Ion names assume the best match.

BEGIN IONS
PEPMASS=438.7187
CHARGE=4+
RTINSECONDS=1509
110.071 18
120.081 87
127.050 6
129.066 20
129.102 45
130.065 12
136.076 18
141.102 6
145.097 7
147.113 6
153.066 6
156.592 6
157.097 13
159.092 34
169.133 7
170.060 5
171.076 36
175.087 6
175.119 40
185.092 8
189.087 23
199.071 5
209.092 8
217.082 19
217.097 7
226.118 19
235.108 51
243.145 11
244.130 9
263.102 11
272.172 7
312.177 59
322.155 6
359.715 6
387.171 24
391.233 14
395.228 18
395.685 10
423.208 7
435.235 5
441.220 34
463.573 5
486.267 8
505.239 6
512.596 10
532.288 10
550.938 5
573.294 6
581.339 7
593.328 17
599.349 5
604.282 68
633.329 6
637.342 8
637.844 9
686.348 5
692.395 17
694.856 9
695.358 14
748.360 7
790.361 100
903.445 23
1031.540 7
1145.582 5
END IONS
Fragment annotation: y1 +R at 175.119 | y2 +H at 312.177 | y2^2 at 156.592 | y3 +E at 441.220 | y4 +Y at 604.282 | y5 +W at 790.361 | y5^2 at 395.685 | y6 +I at 903.445 | y7 +K at 1031.540 | y8 +N at 1145.582 | y8^2 at 573.294 | y9^2 +K at 637.342 | y10^2 +D at 694.856 | y10^3 at 463.573 | y11^3 +F at 512.596 | y12^3 +D at 550.938 | b2 +TD at 217.082 | y3-H2O at 423.208 | y5-NH3^2 at 387.171 | y10-NH3^2 at 686.348 | b2-H2O at 199.071 | a2 at 189.087 | internal DF-CO at 235.108 | internal KN at 243.145 | internal DK at 244.130 | internal DF at 263.102 | internal DKNK at 486.267 | internal FDKN at 505.239 | immonium H at 110.071 | immonium F at 120.081 | immonium Y at 136.076 | immonium W at 159.092 | y9^2 iso1 at 637.844 | y10^2 iso1 at 695.358
Best hit: TDFDKNKIWYEHR, 0.99
Modified residues: none
Formula: C80H114N22O23
Precursor error: +1.7 ppm
Explained intensity: 69%
Bond coverage: 12 of 12
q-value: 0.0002

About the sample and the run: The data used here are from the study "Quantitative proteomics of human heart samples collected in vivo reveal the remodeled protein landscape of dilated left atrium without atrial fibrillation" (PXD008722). Species sampled: Homo sapiens. Recorded for this sample: material: right atrium biopsy; clinical group: mitral valve regurgitation; fraction: 1. The digest was prepared with trypsin. Spectra from Q Exactive, fragmentation method HCD.